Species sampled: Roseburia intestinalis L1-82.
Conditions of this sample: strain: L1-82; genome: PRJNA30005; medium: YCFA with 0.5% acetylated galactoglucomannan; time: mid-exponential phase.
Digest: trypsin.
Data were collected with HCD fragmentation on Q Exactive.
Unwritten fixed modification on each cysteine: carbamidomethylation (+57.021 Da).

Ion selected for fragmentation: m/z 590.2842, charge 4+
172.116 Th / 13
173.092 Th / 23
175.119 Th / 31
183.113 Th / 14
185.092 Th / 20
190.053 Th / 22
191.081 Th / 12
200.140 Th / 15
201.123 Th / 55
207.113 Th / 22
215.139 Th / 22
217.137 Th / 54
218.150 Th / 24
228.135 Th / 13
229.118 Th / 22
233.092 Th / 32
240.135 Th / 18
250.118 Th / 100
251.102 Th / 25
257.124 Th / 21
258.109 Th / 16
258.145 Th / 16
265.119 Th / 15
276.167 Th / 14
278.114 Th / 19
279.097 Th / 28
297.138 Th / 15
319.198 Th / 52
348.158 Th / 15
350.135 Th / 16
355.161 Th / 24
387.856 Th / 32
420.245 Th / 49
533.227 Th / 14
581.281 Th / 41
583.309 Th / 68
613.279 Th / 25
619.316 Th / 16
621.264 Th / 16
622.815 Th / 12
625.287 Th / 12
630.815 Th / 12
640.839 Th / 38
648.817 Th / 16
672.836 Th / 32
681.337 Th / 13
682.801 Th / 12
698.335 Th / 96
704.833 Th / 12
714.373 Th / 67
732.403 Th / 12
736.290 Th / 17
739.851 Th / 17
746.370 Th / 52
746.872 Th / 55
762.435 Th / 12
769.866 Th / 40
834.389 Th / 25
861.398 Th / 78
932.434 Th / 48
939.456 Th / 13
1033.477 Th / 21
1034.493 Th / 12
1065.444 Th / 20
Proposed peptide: QKDEHDKITMVTAYDYTTAK
P(correct): 90%
Modified residues: none
Theoretical neutral mass: 2357.1209 Da
Error: -5.6 ppm
Explained intensity: 33%
From protein: 3-methyl-2-oxobutanoate hydroxymethyltransferase (panB, C7GCJ1)
Order not shown by the fragments: Q1-V11, A19-K20
Marked peaks:
m/z 200.14: y2-H2O
m/z 201.12: y2-NH3
m/z 218.15: y2
m/z 240.14: b2-NH3
m/z 319.20: y3
m/z 350.14: AYD internal
m/z 355.16: b3-NH3
m/z 420.25: y4
m/z 583.31: y5
m/z 621.26: b5-NH3
m/z 698.34: y6
m/z 736.29: b6-NH3
m/z 861.40: y7
m/z 932.43: y8
m/z 1033.48: y9